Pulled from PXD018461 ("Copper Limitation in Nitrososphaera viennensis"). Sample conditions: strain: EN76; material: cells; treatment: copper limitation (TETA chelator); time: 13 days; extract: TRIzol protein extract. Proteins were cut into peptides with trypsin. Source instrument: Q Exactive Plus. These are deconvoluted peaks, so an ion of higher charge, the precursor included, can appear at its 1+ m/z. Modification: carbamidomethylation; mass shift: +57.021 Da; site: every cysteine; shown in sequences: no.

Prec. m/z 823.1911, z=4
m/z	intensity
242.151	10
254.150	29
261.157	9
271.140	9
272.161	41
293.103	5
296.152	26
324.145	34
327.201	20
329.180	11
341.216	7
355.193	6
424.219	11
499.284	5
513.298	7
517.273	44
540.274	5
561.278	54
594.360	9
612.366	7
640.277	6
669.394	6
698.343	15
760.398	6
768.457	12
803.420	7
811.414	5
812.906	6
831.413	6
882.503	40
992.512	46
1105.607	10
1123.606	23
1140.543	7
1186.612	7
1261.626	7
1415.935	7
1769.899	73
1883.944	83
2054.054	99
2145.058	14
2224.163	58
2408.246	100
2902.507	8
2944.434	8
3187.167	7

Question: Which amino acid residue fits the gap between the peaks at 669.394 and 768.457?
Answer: Subtraction gives 99.063, which matches the residue mass of valine (V) (99.068).

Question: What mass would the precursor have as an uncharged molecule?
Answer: In daltons, 3288.735, from (m/z − 1.00728) × 4.

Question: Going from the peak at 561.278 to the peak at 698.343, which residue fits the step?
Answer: Observed 137.065, residue mass 137.059, matched to histidine (H).

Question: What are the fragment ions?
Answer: y(2) at 261.16 | y(3) at 424.22 | y(4) at 561.28 | y(5) at 698.34 | y(6) at 811.41 | y(6)^3+ at 271.14 | y(14) at 1769.90 | y(15) at 1883.94 | y(17) at 2054.05 | y(19) at 2224.16 | y(21) at 2408.25 | y(21)^3+ at 803.42 | y(22)^2+ at 1261.63 | b(3) at 272.16 | b(5) at 513.30 | b(6) at 612.37 | b(7) at 669.39 | b(8) at 768.46 | b(9) at 882.50 | b(12) at 1123.61 | b(3)-H2O at 254.15 | b(6)-H2O at 594.36 | b(12)-H2O at 1105.61 | internal-IQ at 242.15 | internal-SIQ at 329.18 | internal-IQV at 341.22

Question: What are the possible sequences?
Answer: IASIQVGVNPSGIAVNPDTNRIYVIHHYNK
Confidence: 99%
Could also be: none found

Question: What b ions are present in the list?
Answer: b3, b5, b6, b7, b8, b9 and b12.

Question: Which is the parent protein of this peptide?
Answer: 40-residue YVTN family beta-propeller repeat protein (NVIE_012200, A0A060HIV7), residues 186 to 215.